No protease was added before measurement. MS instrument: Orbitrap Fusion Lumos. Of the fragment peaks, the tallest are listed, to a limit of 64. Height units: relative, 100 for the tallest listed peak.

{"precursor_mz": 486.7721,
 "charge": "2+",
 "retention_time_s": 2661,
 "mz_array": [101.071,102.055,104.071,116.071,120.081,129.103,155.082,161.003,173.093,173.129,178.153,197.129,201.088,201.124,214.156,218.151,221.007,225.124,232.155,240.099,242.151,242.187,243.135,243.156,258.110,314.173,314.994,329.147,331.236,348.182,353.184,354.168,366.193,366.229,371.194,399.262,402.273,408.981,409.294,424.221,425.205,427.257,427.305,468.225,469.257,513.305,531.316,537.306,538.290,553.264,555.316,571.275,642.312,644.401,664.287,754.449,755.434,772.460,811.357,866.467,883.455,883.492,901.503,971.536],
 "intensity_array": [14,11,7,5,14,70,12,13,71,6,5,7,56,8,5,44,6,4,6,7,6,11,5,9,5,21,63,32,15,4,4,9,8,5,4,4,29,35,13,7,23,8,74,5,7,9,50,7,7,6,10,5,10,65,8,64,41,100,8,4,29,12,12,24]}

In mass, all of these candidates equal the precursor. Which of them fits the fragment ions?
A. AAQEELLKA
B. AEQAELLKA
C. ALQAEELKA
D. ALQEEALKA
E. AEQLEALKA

E: AEQLEALKA.

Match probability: 99%
Labelled peaks:
101.071  imm. Q
102.055  imm. E
173.093  a2
201.088  b2
201.124  y2-17
214.156  int(QL-28)
218.151  y2
225.124  int(LE-18)
240.099  int(EQ-18)
242.151  int(QL)
242.187  int(LK)
243.135  int(LE)
258.110  int(EQ)
314.173  int(LEA)
329.147  b3
331.236  y3
353.184  int(EQL-18)
371.194  int(EQL)
402.273  y4
424.221  b4-18
425.205  b4-17
427.257  int(LEAL)
513.305  y5-18
531.316  y5
553.264  b5-18
571.275  b5
642.312  b6
644.401  y6
754.449  y7-18
755.434  y7-17
772.460  y7
866.467  b8-17
883.492  b8
901.503  y8